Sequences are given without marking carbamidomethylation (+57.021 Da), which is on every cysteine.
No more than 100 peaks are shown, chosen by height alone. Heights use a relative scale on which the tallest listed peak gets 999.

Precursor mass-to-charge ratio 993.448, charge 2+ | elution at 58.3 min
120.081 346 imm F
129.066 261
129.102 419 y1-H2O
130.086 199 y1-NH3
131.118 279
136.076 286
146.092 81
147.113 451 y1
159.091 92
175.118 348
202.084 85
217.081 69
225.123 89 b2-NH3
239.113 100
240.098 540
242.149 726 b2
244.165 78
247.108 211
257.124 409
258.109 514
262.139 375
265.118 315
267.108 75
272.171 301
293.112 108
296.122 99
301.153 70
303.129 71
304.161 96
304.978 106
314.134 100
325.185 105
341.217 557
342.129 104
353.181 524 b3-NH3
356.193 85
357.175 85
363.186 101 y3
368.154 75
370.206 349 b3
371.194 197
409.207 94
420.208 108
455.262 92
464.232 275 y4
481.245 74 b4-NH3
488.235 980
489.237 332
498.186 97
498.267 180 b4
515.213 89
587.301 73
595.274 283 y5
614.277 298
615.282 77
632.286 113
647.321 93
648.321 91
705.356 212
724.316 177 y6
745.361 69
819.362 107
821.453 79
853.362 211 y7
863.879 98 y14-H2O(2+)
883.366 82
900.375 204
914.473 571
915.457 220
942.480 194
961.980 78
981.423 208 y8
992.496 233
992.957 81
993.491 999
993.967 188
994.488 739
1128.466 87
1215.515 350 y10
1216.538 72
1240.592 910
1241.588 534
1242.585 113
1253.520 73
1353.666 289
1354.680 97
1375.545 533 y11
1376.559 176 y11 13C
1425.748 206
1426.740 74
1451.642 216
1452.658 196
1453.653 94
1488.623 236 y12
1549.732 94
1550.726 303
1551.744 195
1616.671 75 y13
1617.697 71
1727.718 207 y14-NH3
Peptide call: LQQQLCSFQEEMTSEK - confident
Mods: only the fixed ones; Elemental formula: C82H132N22O31S2; Bond coverage: 12 of 15; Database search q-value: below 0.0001; Taxon: Mus musculus; Measured neutral mass: 1984.881 Da; Residues the ladder does not order: L1-Q2, S7-F8, S14-E15
Probable second peptide in the scan: ETTSNVLPNDPFNTNPPK/2 at m/z 992.98, with 244.165 y2, 341.217 y3, 455.262 y4, 632.286 b6, 914.473 y8, 1240.592 y11, 1353.666 y12

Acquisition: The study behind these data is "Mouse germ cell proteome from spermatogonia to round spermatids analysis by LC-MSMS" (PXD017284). The biological source of the sample is Mus musculus. Recorded for this sample: material: male germ cells; time: round spermatids; fraction: fraction 1. Proteins were proteolysed with trypsin. The instrument was Q Exactive HF, and the fragmentation method was HCD.